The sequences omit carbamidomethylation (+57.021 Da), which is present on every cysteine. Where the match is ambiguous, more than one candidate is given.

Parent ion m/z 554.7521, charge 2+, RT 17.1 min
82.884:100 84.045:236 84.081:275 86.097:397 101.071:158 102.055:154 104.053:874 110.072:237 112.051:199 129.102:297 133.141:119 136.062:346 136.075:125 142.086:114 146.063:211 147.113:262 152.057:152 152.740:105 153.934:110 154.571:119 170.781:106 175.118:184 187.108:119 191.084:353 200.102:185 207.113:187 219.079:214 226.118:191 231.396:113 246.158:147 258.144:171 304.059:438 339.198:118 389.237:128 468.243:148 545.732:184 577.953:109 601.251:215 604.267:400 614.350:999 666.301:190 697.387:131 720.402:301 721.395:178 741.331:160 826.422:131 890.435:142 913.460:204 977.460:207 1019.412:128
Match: MSEM[Oxidation]PQLEK - confident
Precursor error: -4.0 ppm
Matched intensity: 48%
Backbone bonds with an ion: 5 of 8
Taxon: Toxoplasma gondii
Observed mass: 1107.490 Da
Identified fragments:
614.350 y5
104.053 imm. M
86.097 imm. L/I
191.084 a2
129.102 y1-H2O
84.081 imm. K-NH3
147.113 y1
84.045 imm. E-H2O
219.079 b2
977.460 y8
913.460 y8-CH4SO
258.144 y2-H2O
101.071 imm. Q
102.055 imm. E
468.243 internal PQLE
890.435 y7
697.387 y6-CH4SO
389.237 y3

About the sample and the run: The specimen is from Toxoplasma gondii. The sample was digested using trypsin. Instrument | Q Exactive HF.